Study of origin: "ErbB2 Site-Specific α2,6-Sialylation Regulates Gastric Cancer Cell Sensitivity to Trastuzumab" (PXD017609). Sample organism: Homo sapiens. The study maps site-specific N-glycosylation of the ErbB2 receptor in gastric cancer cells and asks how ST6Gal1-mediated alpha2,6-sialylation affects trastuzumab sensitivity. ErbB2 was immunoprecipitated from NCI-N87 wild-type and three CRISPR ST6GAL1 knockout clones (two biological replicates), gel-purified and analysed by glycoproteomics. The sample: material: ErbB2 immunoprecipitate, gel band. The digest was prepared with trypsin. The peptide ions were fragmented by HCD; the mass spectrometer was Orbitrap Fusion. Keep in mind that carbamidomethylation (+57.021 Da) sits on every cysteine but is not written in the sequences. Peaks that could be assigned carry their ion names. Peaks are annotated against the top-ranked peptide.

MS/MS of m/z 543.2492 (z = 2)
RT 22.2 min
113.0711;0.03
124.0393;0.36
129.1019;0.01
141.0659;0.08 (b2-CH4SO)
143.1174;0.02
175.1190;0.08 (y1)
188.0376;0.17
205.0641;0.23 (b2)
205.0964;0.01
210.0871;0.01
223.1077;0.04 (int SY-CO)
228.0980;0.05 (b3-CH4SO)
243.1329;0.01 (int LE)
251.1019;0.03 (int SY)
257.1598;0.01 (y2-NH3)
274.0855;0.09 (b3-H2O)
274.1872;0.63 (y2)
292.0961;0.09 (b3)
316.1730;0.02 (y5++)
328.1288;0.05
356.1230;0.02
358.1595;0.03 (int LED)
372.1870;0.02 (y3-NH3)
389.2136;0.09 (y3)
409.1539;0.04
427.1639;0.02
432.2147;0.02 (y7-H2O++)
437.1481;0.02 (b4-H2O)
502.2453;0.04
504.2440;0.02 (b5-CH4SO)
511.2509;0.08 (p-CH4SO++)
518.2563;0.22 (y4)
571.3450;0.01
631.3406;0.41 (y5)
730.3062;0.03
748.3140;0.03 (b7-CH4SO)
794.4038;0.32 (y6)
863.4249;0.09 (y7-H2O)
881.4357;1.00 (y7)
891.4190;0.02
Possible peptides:
1. GM[Oxidation]SYLEDVR | 0.99
Modifications: oxidation on M2
Elemental formula: C45H72N12O17S
Monoisotopic mass: 1084.4859 Da
Explained intensity: 81%
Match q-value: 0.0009
Precursor neutral mass: 1084.484 Da